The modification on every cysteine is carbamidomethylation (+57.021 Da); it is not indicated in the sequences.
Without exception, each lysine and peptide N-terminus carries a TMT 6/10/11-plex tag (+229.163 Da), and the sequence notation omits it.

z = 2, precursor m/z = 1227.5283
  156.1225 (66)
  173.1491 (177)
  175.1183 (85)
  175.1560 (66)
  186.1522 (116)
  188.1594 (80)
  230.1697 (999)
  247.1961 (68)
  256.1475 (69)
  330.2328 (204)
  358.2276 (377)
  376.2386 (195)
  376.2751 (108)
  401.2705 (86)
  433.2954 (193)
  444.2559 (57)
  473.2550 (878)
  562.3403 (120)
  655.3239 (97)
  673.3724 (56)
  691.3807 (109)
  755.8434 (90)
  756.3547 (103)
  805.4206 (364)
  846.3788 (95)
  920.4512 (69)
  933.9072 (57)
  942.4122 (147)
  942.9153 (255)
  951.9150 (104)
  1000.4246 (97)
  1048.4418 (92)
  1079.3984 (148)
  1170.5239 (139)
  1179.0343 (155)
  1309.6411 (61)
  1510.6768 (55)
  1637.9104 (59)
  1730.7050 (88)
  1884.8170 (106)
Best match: QN[Deamidated]GS[Phospho]NDSDRYSDNEEGK (90%)
Monoisotopic mass: 2453.0386 Da; Neutral mass: 2453.042 Da
Marked peaks: tag ion = 230.17; b2 = 473.26; b1 = 358.23; y5 = 805.42; y15-H3PO4++ M+1 = 942.92; a1 = 330.23; y2 = 433.30; y15-H3PO4++ = 942.41; y3 = 562.34; y4 = 691.38; y1 = 376.28; y11-H2O++ = 755.84; y6 = 920.45; y4-H2O = 673.37

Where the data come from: Source organism: Homo sapiens. Sample conditions: material: biliary tract cancer cells; strain: KKU-100; time: 15 min; extract: Fe(III)-IMAC phosphopeptide enrichment. Protease used: trypsin. Tandem mass spectra were obtained on Q Exactive.